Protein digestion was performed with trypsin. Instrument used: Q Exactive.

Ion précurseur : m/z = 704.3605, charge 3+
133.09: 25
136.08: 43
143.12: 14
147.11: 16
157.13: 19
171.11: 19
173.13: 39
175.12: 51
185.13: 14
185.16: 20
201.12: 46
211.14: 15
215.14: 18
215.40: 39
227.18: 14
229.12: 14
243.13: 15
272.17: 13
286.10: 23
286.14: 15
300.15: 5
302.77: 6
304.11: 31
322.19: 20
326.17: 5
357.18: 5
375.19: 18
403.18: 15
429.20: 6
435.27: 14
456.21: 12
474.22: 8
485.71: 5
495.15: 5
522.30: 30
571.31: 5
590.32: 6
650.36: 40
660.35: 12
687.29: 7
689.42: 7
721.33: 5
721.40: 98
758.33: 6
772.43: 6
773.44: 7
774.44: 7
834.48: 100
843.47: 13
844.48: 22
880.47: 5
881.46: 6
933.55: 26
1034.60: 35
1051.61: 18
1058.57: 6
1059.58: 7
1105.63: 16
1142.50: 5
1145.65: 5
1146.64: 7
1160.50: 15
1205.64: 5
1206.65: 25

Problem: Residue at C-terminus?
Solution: R = arginine.

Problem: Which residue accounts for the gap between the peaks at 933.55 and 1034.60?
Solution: Gap: 101.05 | Match: threonine (T) | Residue mass: 101.05

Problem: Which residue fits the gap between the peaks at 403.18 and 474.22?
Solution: The gap amounts to 71.04; the matching residue is alanine (A) at residue mass 71.04.

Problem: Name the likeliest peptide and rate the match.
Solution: TSDVAGDGTTTATVLAQSIFR 0.99

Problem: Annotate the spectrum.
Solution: 175.12 y1, 322.19 y2, 435.27 y3, 522.30 y4, 650.36 y5, 721.40 y6, 834.48 y7, 933.55 y8, 1034.60 y9, 1105.63 y10, 304.11 b3, 403.18 b4, 474.22 b5, 286.10 b3-H2O, 456.21 b5-H2O, 1160.50 b13-H2O, 375.19 a4, 143.12 int. VA-CO, 157.13 int. LA-CO, 171.11 int. VA, 173.13 int. TV-CO, 185.13 int. LA, 201.12 int. TV, 286.14 int. DVA

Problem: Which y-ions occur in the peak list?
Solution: y1, y2, y3, y4, y5, y6, y7, y8, y9 and y10.

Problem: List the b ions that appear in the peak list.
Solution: b3, b4 and b5.

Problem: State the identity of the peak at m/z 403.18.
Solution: The signal at m/z 403.18 is annotated b4: the first 4 residues (TSDV), charge 1+.

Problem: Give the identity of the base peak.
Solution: You are looking at y7 at m/z 834.48, which corresponds to the last 7 residues (LAQSIFR), charge 1+.